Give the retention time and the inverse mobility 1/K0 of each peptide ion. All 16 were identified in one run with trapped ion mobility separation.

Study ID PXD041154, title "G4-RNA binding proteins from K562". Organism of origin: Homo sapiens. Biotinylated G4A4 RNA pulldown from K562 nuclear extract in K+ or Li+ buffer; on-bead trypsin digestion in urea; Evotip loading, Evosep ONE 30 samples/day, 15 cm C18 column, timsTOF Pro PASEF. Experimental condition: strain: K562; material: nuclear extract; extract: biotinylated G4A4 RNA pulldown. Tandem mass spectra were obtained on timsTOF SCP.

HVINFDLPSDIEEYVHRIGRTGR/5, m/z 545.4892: 36.6 min, 1/K0 0.819
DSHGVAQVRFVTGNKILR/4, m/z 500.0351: 20.3 min, 1/K0 0.791
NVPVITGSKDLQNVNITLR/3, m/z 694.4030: 28.5 min, 1/K0 0.958
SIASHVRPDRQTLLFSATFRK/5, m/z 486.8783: 21.6 min, 1/K0 0.796
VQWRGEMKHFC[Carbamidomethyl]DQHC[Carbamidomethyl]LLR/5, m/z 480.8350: 21.3 min, 1/K0 0.780
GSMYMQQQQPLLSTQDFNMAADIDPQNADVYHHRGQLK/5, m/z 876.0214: 31.8 min, 1/K0 0.999
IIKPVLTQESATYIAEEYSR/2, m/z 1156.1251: 30.6 min, 1/K0 1.246
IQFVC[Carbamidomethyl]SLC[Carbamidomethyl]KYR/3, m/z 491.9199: 24.1 min, 1/K0 0.772
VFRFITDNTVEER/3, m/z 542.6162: 24.8 min, 1/K0 0.799
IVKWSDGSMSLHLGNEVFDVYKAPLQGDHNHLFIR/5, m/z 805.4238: 34.2 min, 1/K0 1.043
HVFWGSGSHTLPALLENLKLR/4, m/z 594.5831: 35.6 min, 1/K0 0.921
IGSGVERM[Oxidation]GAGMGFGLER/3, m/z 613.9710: 22.5 min, 1/K0 0.824
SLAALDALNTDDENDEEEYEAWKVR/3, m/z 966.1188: 33.8 min, 1/K0 1.015
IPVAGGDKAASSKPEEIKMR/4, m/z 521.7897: 13.5 min, 1/K0 0.842
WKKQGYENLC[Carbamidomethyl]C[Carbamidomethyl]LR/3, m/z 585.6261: 17.8 min, 1/K0 0.823
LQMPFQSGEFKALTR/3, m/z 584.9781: 31.9 min, 1/K0 0.847